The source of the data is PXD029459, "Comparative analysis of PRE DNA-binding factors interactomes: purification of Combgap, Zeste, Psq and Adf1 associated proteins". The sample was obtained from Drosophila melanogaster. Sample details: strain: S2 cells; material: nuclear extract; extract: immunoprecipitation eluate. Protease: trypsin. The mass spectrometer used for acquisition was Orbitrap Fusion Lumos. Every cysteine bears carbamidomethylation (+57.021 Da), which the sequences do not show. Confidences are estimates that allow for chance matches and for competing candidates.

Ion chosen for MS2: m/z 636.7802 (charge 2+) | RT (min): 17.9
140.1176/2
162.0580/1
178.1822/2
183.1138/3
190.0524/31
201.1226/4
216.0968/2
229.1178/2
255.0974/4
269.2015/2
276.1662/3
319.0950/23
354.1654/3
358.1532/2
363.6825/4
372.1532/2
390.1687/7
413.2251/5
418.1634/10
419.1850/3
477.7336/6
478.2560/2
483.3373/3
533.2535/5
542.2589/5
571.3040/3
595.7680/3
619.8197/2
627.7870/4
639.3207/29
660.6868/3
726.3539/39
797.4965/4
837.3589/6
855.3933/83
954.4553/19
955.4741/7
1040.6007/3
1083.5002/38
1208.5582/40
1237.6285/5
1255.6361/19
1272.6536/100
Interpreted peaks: 162.0580 is a1; 190.0524 is b1; 201.1226 is int EV-CO; 229.1178 is int EV; 255.0974 is b2-CH4SO; 276.1662 is y2; 319.0950 is b2; 354.1654 is b3-CH4SO; 363.6825 is y6 2+; 390.1687 is a3; 413.2251 is y3; 418.1634 is b3; 477.7336 is y8 2+; 533.2535 is y9-H2O 2+; 542.2589 is y4; 639.3207 is y5; 726.3539 is y6; 855.3933 is y7; 954.4553 is y8; 1083.5002 is y9
Proposed sequence: [Acetyl]-M[Oxidation]EVESPEHTR 0.99
Precursor error: +0.5 ppm
Matched intensity: 59%
Precursor neutral mass: 1271.546 Da
Residues the ladder does not order: T9-R10